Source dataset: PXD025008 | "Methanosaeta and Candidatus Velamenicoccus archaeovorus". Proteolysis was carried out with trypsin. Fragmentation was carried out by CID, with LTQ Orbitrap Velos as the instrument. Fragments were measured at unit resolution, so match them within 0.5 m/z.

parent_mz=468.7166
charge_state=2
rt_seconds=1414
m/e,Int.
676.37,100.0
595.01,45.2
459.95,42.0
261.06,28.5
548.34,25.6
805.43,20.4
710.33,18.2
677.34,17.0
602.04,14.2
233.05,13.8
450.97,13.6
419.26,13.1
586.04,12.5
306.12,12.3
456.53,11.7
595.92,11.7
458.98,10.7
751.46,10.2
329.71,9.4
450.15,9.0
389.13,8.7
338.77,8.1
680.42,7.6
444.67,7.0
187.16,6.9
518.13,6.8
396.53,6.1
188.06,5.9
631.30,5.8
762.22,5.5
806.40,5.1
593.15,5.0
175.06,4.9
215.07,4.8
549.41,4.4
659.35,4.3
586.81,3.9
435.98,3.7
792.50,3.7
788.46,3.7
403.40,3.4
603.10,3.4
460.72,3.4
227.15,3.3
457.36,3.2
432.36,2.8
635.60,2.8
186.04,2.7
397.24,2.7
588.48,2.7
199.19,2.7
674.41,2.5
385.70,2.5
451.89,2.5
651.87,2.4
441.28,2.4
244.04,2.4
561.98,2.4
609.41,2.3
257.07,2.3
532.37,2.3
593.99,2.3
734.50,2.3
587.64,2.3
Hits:
- MEQELMR 0.99
PTMs: none | Molecular formula: C37H65N11O13S2 | Calculated mass: 935.4205 Da | Backbone bonds with an ion: 6 of 6 | Observed mass: 935.419 Da | Residues whose order the peaks leave open: none
Fragment matches: 175.06 y1; 233.05 a2; 261.06 b2; 306.12 y2; 329.71 y5-H2O++; 338.77 y5++; 389.13 b3; 419.26 y3; 459.95 precursor-H2O++; 518.13 b4; 548.34 y4; 549.41 y4 13C; 631.30 b5; 659.35 y5-NH3; 676.37 y5; 677.34 y5 13C; 788.46 y6-NH3; 805.43 y6; 806.40 y6 13C